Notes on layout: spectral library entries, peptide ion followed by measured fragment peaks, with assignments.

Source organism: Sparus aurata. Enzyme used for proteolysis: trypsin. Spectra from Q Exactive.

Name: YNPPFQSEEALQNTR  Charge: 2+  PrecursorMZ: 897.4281
- 126.054; 24
- 129.102; 141
- 130.085; 23
- 136.075; 75 Imm-Y
- 144.333; 22
- 147.112; 41
- 171.112; 31
- 173.128; 24
- 175.118; 71 y(1)+
- 191.101; 37
- 196.451; 29
- 197.127; 29
- 199.107; 79
- 201.122; 37
- 212.102; 33 int(NP)
- 216.097; 25 int(QS)
- 217.132; 44
- 233.091; 51
- 244.164; 45
- 250.117; 24 a(2)+
- 261.085; 23 b(2)-NH3+
- 270.143; 22
- 278.112; 85 b(2)+
- 282.898; 21
- 288.154; 231
- 311.169; 25
- 314.132; 31
- 326.169; 39
- 342.179; 37 int(PPF)
- 344.161; 24
- 390.207; 29 y(3)+
- 426.159; 29
- 438.268; 22
- 442.021; 29
- 470.238; 39 int(PPFQ)
- 472.322; 36
- 497.195; 43
- 518.265; 30 y(4)+
- 582.322; 50
- 631.349; 22 y(5)+
- 702.386; 31 y(6)+
- 710.342; 61 y(12)++
- 749.864; 26 y(13)-H2O++
- 750.361; 60 y(13)-NH3++
- 758.869; 999 y(13)++
- 815.351; 24
- 834.426; 31
- 849.416; 26
- 864.933; 20
- 926.474; 24
- 960.466; 41 y(8)+
- 999.468; 26
- 1047.503; 94 y(9)+
- 1084.547; 24
- 1085.539; 40
- 1158.538; 22 y(10)-NH3+
- 1169.568; 31
- 1175.557; 48 y(10)+
- 1309.654; 24
- 1322.626; 58 y(11)+
- 1419.672; 97 y(12)+
- 1505.782; 54
- 1516.726; 62 y(13)+
- 1768.105; 32
Reliability: 0.99

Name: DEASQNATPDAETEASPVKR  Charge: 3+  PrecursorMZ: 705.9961
- 147.112; 65
- 157.059; 60
- 158.091; 61 y(1)-NH3+
- 159.075; 45 int(AS)
- 169.132; 48 int(PV-CO)
- 175.118; 106 y(1)+
- 181.059; 78
- 185.054; 56
- 186.086; 43 int(NA)
- 196.456; 57
- 197.127; 107 int(PV)
- 199.069; 47
- 201.086; 58 int(EA)
- 201.122; 75
- 202.080; 120
- 213.085; 66 int(PD)
- 216.096; 148 int(SQ)
- 217.080; 259 a(2)+
- 223.154; 62
- 245.075; 512 b(2)+
- 251.148; 149
- 260.194; 69
- 270.106; 41
- 282.903; 45
- 284.123; 69 int(PDA)
- 297.117; 66
- 299.096; 51
- 310.209; 79
- 316.110; 184 b(3)+
- 347.201; 53
- 403.143; 42 b(4)+
- 413.164; 70 int(PDAE)
- 442.024; 77
- 456.315; 999
- 475.257; 58
- 499.331; 110 y(4)+
- 544.285; 52 y(10)++
- 560.351; 73
- 586.362; 77 y(5)+
- 599.280; 45
- 603.316; 102
- 641.324; 65 y(12)-H2O++
- 650.275; 59
- 650.325; 378 y(12)++
- 653.293; 87
- 657.398; 129 y(6)+
- 700.847; 145 y(13)++
- 716.398; 53
- 727.363; 46 y(14)-H2O++
- 736.367; 82 y(14)++
- 785.841; 61
- 786.441; 92 y(7)+
- 793.388; 128 y(15)++
- 803.428; 251
- 810.878; 47
- 887.486; 137 y(8)+
- 932.476; 184
- 1016.534; 68 y(9)+
- 1087.572; 83 y(10)+
- 1095.528; 133
- 1202.598; 55 y(11)+
- 1210.583; 48
- 1299.644; 398 y(12)+
- 1400.689; 47 y(13)+
Reliability: 0.99

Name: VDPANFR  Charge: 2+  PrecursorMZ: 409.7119
- 60.045; 42
- 60.056; 29
- 70.066; 600 Imm-P
- 72.081; 807 Imm-V
- 74.061; 49
- 84.045; 108
- 84.081; 177
- 86.097; 999
- 87.056; 73 Imm-N
- 88.040; 34 Imm-D
- 101.071; 59
- 102.055; 70
- 104.053; 28
- 110.071; 83
- 120.081; 79 Imm-F
- 129.102; 190
- 130.065; 111
- 130.086; 110
- 132.081; 60
- 136.075; 240
- 141.102; 101
- 142.122; 51
- 143.118; 34
- 147.113; 177
- 157.061; 31
- 158.092; 23 y(1)-NH3+
- 159.091; 44
- 169.097; 187
- 170.060; 29
- 173.128; 73
- 175.119; 107 y(1)+
- 185.165; 87
- 187.086; 33
- 187.107; 180 a(2)+
- 187.144; 139
- 197.128; 55
- 199.180; 33
- 201.123; 44
- 215.102; 111 b(2)+
- 215.139; 79
- 228.134; 47
- 229.092; 41
- 231.116; 34
- 243.108; 52
- 244.165; 29
- 257.160; 24
- 258.144; 51
- 260.196; 73
- 270.123; 150
- 275.171; 38
- 280.107; 31
- 283.140; 32 int(PAN)
- 284.171; 35
- 298.118; 50
- 302.663; 391 y(5)++
- 371.227; 25
- 374.239; 34
- 436.229; 100 y(3)+
- 502.297; 52
- 505.279; 42
- 507.266; 215 y(4)+
- 604.316; 264 y(5)+
- 622.366; 41
- 705.395; 33
Reliability: 0.95